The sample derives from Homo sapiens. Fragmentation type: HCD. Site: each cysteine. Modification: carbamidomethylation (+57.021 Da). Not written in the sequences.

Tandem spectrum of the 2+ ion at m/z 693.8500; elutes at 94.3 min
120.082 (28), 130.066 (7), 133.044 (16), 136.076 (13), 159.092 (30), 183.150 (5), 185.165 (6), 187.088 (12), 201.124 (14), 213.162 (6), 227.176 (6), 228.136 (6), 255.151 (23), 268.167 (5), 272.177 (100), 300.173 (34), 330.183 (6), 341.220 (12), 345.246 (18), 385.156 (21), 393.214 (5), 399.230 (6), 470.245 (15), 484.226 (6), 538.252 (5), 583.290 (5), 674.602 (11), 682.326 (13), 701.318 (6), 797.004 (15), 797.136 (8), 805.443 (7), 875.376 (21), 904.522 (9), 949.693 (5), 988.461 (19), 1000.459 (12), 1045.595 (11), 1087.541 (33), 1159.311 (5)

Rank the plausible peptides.
WIVISSYFDEK
Est. probability: 0.90
Runners-up: none

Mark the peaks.
  120.082 Imm-F
  136.076 Imm-Y
  159.092 Imm-W
  185.165 internal IV-CO
  201.124 internal IS
  213.162 internal IV
  272.177 a2
  300.173 b2
  538.252 y4
  701.318 y5
  875.376 y7
  988.461 y8
  1087.541 y9

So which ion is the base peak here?
The ion a2 accounts for m/z 272.177: the first 2 residues (WI), charge 1+, minus CO.